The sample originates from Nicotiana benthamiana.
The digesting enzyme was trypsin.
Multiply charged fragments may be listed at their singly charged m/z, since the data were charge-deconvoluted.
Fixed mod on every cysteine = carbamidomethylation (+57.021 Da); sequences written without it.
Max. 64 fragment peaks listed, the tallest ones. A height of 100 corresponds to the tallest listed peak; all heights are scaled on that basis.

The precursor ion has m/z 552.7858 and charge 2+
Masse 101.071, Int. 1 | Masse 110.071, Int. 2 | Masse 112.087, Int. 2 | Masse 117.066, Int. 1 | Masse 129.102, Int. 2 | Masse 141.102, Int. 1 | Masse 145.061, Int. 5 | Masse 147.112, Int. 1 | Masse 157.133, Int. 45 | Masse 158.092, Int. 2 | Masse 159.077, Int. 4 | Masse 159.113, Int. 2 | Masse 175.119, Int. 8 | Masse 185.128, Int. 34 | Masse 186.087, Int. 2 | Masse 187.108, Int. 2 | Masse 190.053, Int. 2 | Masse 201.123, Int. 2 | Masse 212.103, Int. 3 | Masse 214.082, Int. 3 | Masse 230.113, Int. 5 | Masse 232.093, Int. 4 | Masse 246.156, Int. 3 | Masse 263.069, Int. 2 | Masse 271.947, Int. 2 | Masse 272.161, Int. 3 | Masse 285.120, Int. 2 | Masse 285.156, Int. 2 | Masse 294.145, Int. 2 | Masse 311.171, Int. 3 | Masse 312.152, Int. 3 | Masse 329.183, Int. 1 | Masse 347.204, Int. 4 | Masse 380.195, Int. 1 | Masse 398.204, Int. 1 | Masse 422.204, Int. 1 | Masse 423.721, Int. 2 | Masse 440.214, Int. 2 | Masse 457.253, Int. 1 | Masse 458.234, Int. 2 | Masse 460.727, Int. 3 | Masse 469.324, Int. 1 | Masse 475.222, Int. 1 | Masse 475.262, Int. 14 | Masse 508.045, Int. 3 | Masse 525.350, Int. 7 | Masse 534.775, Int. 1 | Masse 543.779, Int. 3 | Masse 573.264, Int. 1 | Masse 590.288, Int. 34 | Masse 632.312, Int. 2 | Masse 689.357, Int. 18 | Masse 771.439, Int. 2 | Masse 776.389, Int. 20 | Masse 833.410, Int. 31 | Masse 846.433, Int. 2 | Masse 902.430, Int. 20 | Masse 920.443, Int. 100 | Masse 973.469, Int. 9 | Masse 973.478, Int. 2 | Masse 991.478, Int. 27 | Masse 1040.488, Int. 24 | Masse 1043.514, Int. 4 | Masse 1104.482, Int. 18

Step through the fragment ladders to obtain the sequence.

The precursor ion at m/z 552.7858 carries charge 2+, so its neutral mass is 1103.557 Da.

Reading the y ions from the C-terminus, with water plus a proton (19.018) as the start:
y1 175.119: +156.101 = R
y2 246.156: +71.037 = A
y3 347.204: +101.048 = T
y4 475.262: +128.058 = Q
y5 590.288: +115.026 = D
y6 689.357: +99.069 = V
y7 776.389: +87.032 = S
y8 833.410: +57.021 = G
y9 920.443: +87.033 = S
y10 991.478: +71.035 = A
Interval from the last y ion to the full peptide (MH+): 113.09 = L/I

b ladder from the N-terminus, baseline proton = 1.007:
b2 185.128: +184.121 = a gap (could be A + L/I, in either order)
b3 272.161: +87.033 = S
b4 329.183: +57.022 = G

LASGSVDQTAR, calculated mass 1103.557 Da, is the peptide that was matched. Note that the steps do not separate L from I.

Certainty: firm, 99%
Peak labels: 101.071: immonium Q, 112.087: immonium R-NH3, 117.066: internal-SG-CO, 145.061: internal-SG, 157.133: a2, 158.092: y1-NH3, 159.077: internal-AS, 159.113: internal-SV-CO, 175.119: y1, 185.128: b2, 187.108: internal-SV, 212.103: internal-QT-H2O, 214.082: internal-SGS-H2O, 230.113: internal-QT, 232.093: internal-SGS, 246.156: y2, 272.161: b3, 311.171: b4-H2O, 329.183: b4, 347.204: y3, 398.204: b5-H2O, 457.253: y4-H2O, 458.234: y4-NH3, 460.727: y9^2+, 475.262: y4, 543.779: precursor-H2O^2+, 573.264: y5-NH3, 590.288: y5, 689.357: y6, 776.389: y7, 833.410: y8, 902.430: y9-H2O, 920.443: y9, 973.469: y10-H2O, 991.478: y10